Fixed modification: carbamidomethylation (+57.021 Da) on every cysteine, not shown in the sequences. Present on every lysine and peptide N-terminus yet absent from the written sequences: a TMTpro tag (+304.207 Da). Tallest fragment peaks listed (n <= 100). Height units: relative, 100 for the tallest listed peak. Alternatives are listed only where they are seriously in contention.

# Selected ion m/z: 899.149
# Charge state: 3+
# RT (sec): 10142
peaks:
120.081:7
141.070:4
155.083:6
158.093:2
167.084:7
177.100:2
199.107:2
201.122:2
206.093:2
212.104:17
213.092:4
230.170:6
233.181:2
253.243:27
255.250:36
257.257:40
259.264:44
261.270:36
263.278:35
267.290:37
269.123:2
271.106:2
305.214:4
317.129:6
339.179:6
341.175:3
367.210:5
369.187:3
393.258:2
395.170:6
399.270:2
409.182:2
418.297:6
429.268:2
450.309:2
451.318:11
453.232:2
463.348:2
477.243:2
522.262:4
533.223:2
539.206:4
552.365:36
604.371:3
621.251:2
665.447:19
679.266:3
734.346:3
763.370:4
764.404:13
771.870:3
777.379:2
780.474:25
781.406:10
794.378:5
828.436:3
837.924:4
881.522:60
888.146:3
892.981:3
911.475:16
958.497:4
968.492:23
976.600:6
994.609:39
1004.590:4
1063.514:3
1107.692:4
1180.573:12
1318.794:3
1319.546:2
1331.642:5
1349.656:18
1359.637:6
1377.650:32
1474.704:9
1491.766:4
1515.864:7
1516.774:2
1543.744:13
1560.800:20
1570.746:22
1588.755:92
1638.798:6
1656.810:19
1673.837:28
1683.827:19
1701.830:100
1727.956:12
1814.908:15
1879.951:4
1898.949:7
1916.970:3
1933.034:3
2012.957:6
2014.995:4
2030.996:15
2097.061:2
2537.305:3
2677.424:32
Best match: IWCFGPDGT(-18.01)GPNILTDITK
Posterior probability: 0.85
Runners-up: something unlisted (prob. 0.15)
Molecular formula: C111[13C]14H193N25[15N]4O34S
Calculated mass: 2694.4337 Da
Bond coverage: 15 of 18
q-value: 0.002
Residues whose order the peaks leave open: P6-D7, G8-G10
Peak labels: 1701.830 b13; 1588.755 b12; 881.522 y5; 994.609 y6; 552.365 y2; 1377.650 b10; 1673.837 a13; 780.474 y4; 968.492 b5; 1570.746 b12-H2O; 665.447 y3; 1683.827 b13-H2O; 1349.656 a10; 212.104 internal-PN; 911.475 b4; 2030.996 b16; 1814.908 b14; 764.404 b3; 1727.956 y14; 1180.573 b7; 451.318 y1; 1474.704 b11; 1898.949 b15-NH3; 120.081 immonium F; 1515.864 y12; 1359.637 b10-H2O; 976.600 y6-H2O; 2012.957 b16-H2O; 418.297 b1; 1107.692 y7; 305.214 cleaved tag; 1318.794 y9; 604.371 b2; 892.981 y15++; 269.123 internal-GPN

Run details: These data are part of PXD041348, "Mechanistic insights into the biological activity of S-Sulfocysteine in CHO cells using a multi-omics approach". Sample species: Cricetulus griseus. The sample: run type: fraction series; strain: CHO-K1 GS; material: cells; extract: tryptic peptides, high pH reversed-phase fraction; fraction: fraction 4. Proteins were subjected to digestion with trypsin. Acquisition was done on timsTOF Pro.